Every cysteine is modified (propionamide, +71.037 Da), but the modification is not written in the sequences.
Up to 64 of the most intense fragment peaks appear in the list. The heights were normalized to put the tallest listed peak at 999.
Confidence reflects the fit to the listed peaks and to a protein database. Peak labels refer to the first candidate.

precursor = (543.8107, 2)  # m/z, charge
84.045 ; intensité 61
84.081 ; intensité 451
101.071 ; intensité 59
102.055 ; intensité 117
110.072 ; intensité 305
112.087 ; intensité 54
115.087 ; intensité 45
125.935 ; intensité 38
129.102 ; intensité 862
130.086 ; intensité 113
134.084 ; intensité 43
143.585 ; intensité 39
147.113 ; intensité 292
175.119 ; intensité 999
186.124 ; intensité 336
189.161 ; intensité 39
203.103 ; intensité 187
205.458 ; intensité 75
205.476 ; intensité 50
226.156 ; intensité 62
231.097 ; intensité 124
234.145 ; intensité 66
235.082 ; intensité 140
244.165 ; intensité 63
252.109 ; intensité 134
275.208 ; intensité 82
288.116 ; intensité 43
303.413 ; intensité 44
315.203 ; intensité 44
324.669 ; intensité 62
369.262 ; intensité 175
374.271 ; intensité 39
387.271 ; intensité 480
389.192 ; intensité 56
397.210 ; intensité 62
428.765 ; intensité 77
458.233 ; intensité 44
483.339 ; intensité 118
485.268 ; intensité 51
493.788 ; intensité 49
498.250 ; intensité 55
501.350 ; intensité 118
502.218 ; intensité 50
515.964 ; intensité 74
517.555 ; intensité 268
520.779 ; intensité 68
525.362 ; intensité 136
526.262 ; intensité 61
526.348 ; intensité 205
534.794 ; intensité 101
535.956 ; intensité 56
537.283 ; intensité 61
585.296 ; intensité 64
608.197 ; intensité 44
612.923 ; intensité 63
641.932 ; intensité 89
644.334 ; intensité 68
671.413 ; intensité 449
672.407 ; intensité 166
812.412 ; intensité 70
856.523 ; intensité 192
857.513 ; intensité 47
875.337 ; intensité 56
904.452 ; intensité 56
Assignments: 147.113 y1 +K; 275.208 y2 +K; 374.271 y3 +V; 671.413 y6 +PAE; 856.523 y8 +GK; 428.765 y8(2+); 231.097 b2 +TE; 288.116 b3 +G; 812.412 b8; 129.102 y1-H2O; 130.086 y1-NH3; 203.103 a2; 84.045 Imm-E-H2O; 84.081 Imm-K-NH3; 102.055 Imm-E
Best match: TEGKPAEVKK
Estimated confidence: 99%
Other possibilities: none
Monoisotopic mass: 1085.6081 Da
Mass error: -1.1 ppm
Intensity explained: 36%
Backbone bonds with an ion: 6 of 9
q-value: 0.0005
Observed mass: 1085.607 Da
Order not fixed by the main ion series: T1-E2, P5-E7

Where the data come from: Organism(s): Homo sapiens. Experimental condition: material: anti-Flag immunoprecipitate from whole-cell lysate; extract: Flag affinity pull-down, SDS-PAGE gel bands. Enzyme: trypsin. Instrument = Q Exactive HF; fragmentation = HCD.